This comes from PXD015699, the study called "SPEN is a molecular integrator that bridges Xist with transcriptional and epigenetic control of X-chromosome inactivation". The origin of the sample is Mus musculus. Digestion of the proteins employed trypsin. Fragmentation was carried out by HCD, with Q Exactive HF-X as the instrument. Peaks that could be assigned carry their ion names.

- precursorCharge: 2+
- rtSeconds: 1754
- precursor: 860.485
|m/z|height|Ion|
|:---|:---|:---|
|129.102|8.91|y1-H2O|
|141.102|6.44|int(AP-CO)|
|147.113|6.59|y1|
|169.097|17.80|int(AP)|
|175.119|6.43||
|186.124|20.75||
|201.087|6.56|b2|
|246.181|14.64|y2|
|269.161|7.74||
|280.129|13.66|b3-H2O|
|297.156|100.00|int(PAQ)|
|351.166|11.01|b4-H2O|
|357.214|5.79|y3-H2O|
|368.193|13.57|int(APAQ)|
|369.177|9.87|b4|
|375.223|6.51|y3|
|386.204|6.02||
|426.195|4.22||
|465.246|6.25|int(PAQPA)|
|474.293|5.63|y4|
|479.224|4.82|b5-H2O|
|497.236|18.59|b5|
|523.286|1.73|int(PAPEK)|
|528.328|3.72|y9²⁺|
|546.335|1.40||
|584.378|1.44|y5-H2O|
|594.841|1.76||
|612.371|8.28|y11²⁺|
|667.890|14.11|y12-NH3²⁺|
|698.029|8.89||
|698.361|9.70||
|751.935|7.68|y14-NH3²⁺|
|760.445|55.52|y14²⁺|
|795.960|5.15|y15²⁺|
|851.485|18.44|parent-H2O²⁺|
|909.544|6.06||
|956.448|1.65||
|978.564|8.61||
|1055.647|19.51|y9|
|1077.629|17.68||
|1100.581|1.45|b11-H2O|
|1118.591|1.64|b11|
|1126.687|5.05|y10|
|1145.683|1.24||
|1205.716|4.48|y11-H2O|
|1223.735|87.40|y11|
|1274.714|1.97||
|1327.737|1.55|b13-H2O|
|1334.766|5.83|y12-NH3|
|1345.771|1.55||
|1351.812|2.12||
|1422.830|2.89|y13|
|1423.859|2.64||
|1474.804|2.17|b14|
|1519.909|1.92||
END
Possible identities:
1. EAPAQPAPEKVKVEVK | 99%
Monoisotopic mass: 1718.9567 Da
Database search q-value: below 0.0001
Measured neutral mass: 1718.955 Da
Residues the ladder does not order: P8-V11